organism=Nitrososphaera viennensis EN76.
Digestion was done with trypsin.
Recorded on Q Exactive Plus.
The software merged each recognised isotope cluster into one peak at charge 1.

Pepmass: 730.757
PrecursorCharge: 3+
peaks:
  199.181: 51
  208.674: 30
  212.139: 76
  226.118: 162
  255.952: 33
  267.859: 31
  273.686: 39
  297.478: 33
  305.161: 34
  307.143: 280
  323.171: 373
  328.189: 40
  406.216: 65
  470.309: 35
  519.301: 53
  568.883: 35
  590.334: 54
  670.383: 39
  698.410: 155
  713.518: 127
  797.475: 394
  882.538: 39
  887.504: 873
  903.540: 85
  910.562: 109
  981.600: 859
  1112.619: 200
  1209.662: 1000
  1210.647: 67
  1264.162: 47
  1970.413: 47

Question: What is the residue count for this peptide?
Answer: The peptide has 20 residues.

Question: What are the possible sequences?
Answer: KLEVEVVLAPPQPSLALVC(cam)K (0.99)

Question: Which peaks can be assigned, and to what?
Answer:
mz,ion
226.118,int. PQ
307.143,y2
323.171,int. PPQ
328.189,int. VEV
406.216,y3
519.301,y4
590.334,y5
698.410,b6
797.475,b7
887.504,y8
910.562,b8
981.600,b9
1112.619,y10
1209.662,y11